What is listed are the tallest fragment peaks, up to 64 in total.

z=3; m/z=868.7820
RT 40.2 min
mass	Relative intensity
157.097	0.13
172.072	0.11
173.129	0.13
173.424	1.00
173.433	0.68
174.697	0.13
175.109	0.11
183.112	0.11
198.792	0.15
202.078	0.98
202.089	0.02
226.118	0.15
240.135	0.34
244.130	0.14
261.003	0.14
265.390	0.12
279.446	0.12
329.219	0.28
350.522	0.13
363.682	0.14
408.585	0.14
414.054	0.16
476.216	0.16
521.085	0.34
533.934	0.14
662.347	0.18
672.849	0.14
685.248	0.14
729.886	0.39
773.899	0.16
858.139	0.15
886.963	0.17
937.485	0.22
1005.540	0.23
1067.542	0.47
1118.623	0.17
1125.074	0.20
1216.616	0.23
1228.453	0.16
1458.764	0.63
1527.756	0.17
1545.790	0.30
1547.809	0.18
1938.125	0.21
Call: LSGVNPYTNLSPQDITNKWETVK
Estimated confidence: 90%
Formula: C116H182N30O38
Matched intensity: 44%
From protein: Alpha-actinin-3 (actn3b, A0A1S3N9H0)
Residues whose order the peaks leave open: L1-N5, P6-Y7, N9-L10, P12-D14, T16-K18, W19-K23
Annotated peaks: 173.129 a2+ | 183.112 b2-H2O+ | 226.118 internal-SGV-H2O | 240.135 b3-H2O+ | 244.130 internal-SGV | 329.219 y3-H2O+ | 476.216 internal-NPYT | 662.347 y5+ | 672.849 y11-NH3++ | 729.886 y12++ | 886.963 y15++ | 937.485 y16++ | 1005.540 y8+ | 1067.542 y18++ | 1118.623 y9+ | 1216.616 y10-NH3+ | 1458.764 y12+ | 1527.756 y13-H2O+ | 1545.790 y13+

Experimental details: Foodcrust extracted in 6 M GuHCl, reduced/alkylated (TCEP/CAA), SP3 bead clean-up, trypsin digestion, C18 ZipTip desalting; nanoLC C18 on Orbitrap Fusion, positive mode DDA top12, HCD. For digestion, trypsin was used. Fragmentation: HCD; instrument: Orbitrap Fusion.